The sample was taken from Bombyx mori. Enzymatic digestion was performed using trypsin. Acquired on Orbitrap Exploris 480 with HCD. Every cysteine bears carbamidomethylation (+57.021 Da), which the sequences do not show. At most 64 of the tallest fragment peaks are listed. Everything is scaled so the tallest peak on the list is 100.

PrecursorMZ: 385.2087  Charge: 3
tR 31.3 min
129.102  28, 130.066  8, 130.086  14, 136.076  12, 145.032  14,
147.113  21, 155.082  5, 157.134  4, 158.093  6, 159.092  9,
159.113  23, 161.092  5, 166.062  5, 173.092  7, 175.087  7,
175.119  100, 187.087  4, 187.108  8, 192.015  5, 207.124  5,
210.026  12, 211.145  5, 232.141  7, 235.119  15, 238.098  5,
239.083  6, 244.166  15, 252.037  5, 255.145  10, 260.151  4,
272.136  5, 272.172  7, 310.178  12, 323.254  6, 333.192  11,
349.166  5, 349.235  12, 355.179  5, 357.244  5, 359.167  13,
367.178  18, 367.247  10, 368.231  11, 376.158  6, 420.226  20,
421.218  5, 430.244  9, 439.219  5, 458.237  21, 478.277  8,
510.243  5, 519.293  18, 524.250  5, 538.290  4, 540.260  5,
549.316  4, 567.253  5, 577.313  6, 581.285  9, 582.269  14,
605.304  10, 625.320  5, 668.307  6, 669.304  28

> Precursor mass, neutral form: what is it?
It is 1152.604 Da, since (m/z − 1.00728) × 3 gives that value.

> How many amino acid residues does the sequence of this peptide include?
10 residues in total.

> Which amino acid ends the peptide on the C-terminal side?
Lysine (K)

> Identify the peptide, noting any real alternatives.
RDSVFAPHPK
Probability: 0.99
Not ruled out: n/a

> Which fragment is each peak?
129.102 y1-18, 130.086 y1-17, 147.113 y1, 244.166 y2, 272.136 b2, 359.167 b3, 430.244 a4, 458.237 b4, 478.277 y4, 549.316 y5, 577.313 parent(2+), 605.304 b5